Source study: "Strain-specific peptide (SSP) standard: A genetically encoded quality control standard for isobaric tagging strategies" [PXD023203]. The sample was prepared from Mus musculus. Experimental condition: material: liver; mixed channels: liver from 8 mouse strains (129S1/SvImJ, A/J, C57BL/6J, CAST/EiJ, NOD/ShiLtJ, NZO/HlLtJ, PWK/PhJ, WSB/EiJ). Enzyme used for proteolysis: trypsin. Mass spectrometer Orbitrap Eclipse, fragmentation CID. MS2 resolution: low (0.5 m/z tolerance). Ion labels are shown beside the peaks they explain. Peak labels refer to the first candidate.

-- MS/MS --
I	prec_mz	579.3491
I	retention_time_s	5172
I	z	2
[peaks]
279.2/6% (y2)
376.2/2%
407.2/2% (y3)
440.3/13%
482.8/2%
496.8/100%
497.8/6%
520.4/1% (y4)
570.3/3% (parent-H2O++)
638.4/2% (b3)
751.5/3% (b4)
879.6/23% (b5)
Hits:
* [TMTpro]-GYLLQIF (99%)
Chemical formula: C51[13C]7H89N9[15N]2O13
Calculated mass: 1156.6817 Da
Precursor error: +1.7 ppm
Share of listed intensity explained: 25%
Cleavages seen: 3 of 6
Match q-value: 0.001
Source protein: 4-hydroxyphenylpyruvate dioxygenase (Hpd, P49429)
Location: 330-336
Species: Mus musculus
Specificity: one end was not made by the enzyme
Order not shown by the fragments: G1-L3, I6-F7